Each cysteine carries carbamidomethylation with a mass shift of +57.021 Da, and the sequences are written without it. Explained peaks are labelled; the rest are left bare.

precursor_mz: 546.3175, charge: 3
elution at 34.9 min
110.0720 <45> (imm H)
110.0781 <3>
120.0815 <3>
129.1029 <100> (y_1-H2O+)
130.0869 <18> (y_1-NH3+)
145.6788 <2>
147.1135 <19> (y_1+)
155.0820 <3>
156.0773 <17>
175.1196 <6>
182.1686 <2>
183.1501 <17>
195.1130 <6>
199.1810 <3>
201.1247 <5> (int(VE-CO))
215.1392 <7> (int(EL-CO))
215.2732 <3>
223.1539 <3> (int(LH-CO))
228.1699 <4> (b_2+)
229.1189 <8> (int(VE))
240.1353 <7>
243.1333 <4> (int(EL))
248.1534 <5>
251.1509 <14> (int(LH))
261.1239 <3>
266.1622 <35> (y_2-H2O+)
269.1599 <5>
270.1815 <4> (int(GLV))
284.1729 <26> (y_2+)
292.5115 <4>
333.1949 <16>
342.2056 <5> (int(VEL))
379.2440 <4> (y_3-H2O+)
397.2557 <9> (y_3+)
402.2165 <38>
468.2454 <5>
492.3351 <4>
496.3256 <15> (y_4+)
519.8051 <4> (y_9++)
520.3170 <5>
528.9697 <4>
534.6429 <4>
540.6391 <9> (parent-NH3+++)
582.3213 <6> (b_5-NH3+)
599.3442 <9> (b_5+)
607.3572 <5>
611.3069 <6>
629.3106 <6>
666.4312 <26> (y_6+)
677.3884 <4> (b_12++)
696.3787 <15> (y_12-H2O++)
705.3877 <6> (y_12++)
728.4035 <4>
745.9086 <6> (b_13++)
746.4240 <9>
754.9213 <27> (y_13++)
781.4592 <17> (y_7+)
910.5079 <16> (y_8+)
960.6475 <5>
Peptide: KVELEKEDGLVLHK [99%]
Modified residues: none; Chemical formula: C73H125N19O23; Error: +6.8 ppm; Intensity explained: 70%; From protein: tRNA dimethylallyltransferase (TRIT1, Q9H3H1); Location: 151-164

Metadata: The sample was obtained from Homo sapiens. Enzyme: trypsin. The fragments were produced by HCD.